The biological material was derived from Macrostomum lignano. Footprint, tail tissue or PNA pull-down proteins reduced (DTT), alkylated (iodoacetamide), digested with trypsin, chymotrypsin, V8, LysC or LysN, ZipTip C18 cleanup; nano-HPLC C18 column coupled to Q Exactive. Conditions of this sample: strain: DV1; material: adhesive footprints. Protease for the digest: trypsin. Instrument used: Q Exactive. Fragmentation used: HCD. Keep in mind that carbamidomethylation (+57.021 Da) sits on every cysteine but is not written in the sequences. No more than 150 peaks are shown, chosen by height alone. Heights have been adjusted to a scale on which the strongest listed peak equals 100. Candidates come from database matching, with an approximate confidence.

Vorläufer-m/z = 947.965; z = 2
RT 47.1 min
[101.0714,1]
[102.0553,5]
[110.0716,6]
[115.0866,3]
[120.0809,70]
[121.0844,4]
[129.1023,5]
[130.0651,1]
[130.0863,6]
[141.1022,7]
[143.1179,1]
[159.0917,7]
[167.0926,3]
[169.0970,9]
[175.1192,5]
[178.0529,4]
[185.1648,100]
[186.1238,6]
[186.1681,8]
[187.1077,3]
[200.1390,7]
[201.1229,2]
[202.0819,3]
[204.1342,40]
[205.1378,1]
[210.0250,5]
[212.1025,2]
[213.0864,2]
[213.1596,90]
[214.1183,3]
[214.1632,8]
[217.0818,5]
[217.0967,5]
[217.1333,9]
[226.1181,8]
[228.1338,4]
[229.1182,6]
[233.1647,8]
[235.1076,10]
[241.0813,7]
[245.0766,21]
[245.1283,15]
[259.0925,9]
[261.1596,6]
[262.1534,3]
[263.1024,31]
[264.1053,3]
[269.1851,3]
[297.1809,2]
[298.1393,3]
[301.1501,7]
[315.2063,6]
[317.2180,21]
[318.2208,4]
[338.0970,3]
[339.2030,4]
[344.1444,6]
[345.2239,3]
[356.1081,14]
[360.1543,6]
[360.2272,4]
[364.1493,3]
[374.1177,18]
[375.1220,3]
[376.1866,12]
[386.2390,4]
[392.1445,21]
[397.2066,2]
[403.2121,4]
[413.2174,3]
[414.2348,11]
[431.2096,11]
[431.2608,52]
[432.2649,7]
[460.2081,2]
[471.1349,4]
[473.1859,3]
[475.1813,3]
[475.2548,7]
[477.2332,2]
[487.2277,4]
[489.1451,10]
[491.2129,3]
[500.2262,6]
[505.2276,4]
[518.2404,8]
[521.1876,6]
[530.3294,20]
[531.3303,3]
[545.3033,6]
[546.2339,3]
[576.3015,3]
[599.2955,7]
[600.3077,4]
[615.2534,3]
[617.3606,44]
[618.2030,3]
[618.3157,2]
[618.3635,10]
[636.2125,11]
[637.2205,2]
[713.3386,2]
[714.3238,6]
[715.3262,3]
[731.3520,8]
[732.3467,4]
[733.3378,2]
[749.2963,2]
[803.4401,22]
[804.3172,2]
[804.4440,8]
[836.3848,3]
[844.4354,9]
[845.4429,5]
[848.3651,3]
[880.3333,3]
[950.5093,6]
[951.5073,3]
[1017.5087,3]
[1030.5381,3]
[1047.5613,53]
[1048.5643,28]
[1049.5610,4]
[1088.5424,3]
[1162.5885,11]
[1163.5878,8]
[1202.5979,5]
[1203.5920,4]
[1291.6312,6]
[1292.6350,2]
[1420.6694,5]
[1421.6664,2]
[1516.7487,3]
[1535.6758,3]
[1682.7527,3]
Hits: unidentified
Precursor neutral mass: 1893.915 Da